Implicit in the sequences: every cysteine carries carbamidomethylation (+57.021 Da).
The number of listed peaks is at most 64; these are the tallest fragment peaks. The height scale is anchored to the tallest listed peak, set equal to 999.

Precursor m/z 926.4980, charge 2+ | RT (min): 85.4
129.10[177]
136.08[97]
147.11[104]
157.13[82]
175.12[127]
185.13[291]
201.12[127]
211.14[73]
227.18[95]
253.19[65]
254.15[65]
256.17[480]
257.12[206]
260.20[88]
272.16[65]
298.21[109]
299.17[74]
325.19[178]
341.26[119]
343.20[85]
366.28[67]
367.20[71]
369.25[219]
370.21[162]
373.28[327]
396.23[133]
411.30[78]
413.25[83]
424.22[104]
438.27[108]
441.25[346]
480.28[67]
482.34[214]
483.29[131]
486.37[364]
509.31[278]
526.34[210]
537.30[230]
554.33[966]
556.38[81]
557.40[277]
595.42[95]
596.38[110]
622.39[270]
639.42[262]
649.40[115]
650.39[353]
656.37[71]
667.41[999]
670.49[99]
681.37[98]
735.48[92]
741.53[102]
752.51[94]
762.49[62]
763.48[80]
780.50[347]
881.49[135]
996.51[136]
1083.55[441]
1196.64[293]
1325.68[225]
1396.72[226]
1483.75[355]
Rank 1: LAALSAELSDSLYIVMR, confident, 99%
Modifications: none; Precursor mass error: +0.1 ppm; Cleavages seen: 11 of 16; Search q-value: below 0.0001; Organism: Photorhabdus laumondii; Observed mass: 1850.981 Da; Stretches of unproven order: L1-A2, S11-L12, Y13-M16
Marked peaks:
- imm(Y), 136.08
- a2+, 157.13
- y1+, 175.12
- b2+, 185.13
- internal ALS-H2O, 254.15
- b3+, 256.17
- internal ALS, 272.16
- a4+, 341.26
- internal AALS, 343.20
- b4+, 369.25
- b5-H2O+, 438.27
- b6-H2O+, 509.31
- b7+, 656.37
- y5+, 681.37
- y7+, 881.49
- y8+, 996.51
- y9+, 1083.55
- y10+, 1196.64
- y11+, 1325.68
- y12+, 1396.72
- y13+, 1483.75

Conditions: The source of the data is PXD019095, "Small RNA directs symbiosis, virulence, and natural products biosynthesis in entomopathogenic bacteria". The sample analysed here came from Photorhabdus laumondii. Proteins were proteolysed with trypsin. The measurements were made on Q Exactive.